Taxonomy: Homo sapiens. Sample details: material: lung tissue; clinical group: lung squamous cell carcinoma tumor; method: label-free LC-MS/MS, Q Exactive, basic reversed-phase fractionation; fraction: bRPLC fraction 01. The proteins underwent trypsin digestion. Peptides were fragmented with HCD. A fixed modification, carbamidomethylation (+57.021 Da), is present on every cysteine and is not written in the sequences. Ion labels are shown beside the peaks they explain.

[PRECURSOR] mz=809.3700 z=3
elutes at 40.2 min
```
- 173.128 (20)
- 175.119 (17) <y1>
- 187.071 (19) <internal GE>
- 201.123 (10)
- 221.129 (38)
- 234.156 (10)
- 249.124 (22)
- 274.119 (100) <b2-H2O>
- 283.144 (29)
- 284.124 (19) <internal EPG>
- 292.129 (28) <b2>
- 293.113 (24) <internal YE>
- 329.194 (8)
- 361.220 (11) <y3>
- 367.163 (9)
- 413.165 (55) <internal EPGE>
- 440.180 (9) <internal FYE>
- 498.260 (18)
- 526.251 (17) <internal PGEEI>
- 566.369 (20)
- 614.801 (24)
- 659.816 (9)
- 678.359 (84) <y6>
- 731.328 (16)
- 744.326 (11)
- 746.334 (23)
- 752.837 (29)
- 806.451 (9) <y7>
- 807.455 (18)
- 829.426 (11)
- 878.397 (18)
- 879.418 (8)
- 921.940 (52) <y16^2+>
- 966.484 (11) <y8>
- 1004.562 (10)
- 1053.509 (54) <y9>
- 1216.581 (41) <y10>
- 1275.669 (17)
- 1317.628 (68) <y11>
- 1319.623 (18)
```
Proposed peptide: (+43.01)-TFYEPGEEITYSCKPGYVSR (confidence 0.99)
Error: -0.6 ppm
Cleavages seen: 10 of 19
Source protein: Beta-2-glycoprotein 1 (APOH, P02749)
Position in protein: 39-58